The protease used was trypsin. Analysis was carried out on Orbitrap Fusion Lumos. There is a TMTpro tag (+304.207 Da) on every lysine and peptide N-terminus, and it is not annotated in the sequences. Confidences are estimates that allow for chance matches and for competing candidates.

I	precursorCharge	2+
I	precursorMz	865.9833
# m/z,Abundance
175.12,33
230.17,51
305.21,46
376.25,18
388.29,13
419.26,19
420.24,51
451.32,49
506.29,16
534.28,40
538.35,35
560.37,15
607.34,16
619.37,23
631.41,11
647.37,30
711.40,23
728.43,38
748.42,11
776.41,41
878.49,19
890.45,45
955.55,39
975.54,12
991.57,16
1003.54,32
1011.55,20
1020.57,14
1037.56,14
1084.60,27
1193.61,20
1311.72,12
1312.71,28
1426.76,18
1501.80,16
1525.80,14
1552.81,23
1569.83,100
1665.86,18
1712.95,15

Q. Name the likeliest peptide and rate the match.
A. {"DNIEGGIW[+3.9949]SK": "90%"}

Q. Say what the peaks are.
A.
305.21 → whole tag
420.24 → b1
451.32 → y1
506.29 → a2
534.28 → b2
538.35 → y2
619.37 → a3
647.37 → b3
711.40 → y3-NH3
728.43 → y3
748.42 → a4
776.41 → b4
890.45 → b6
955.55 → y6
975.54 → a7
1003.54 → b7
1084.60 → y7
1193.61 → b8
1311.72 → y9